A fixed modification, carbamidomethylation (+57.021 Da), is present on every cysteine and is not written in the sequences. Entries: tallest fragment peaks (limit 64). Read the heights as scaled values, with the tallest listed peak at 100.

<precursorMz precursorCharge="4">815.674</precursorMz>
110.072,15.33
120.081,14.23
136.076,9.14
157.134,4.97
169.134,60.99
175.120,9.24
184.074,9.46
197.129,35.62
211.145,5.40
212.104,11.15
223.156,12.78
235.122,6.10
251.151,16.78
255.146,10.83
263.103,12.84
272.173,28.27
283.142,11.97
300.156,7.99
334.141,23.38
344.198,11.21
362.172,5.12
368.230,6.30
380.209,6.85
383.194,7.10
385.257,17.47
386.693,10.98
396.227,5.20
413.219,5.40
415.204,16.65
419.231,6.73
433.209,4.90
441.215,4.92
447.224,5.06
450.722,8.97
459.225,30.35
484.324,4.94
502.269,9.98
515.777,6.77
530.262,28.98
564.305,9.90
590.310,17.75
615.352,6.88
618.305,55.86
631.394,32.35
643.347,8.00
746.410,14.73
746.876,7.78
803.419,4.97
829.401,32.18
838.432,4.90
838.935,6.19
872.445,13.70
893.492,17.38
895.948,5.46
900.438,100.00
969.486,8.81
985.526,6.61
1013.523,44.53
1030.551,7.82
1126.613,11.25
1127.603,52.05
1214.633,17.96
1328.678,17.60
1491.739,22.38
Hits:
#1 HIFGYPGGAILPVFDAIYNSPHFDFVLPR, probability 99%
Modifications: none | Molecular formula: C159H223N37O38 | Backbone bonds with an ion: 21 of 28 | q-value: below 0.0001
Assigned peaks: immonium H at 110.072 | immonium F at 120.081 | immonium Y at 136.076 | int PV-CO at 169.134 | y1 at 175.120 | int PV at 197.129 | int LP at 211.145 | int PGG at 212.104 | a2 at 223.156 | b2 at 251.151 | y2-NH3 at 255.146 | int FD at 263.103 | y2 at 272.173 | int PGGA at 283.142 | int DAI at 300.156 | int FDA at 334.141 | int PVF at 344.198 | int VFD at 362.172 | y3-NH3 at 368.230 | b3-H2O at 380.209 | y3 at 385.257 | b7++ at 386.693 | int PGGAI at 396.227 | b8++ at 415.204 | int VFDA at 433.209 | int FDAI at 447.224 | b9++ at 450.722 | int PVFD at 459.225 | y4 at 484.324 | y8++ at 515.777 | int PVFDA at 530.262 | y9++ at 564.305 | a5 at 590.310 | b5 at 618.305 | y5 at 631.394 | int PVFDAI at 643.347 | b8 at 829.401 | y14++ at 838.432 | y14++ isotope at 838.935 | a9 at 872.445 | y7 at 893.492 | y15++ at 895.948 | b9 at 900.438 | y16++ at 969.486 | a10 at 985.526 | b10 at 1013.523 | y8 at 1030.551 | b11 at 1126.613 | y9 at 1127.603 | y10 at 1214.633 | y11 at 1328.678 | y12 at 1491.739

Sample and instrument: Taxon: Neurospora crassa. Sample details: strain: FGSC 2489; genotype: wild type; medium: Vogel's salts, pre-grown on 2% sucrose; treatment: D-xylose; dose: 2 mM; time: 2 minute. Peptides were generated by digestion with trypsin. Spectra from Q Exactive.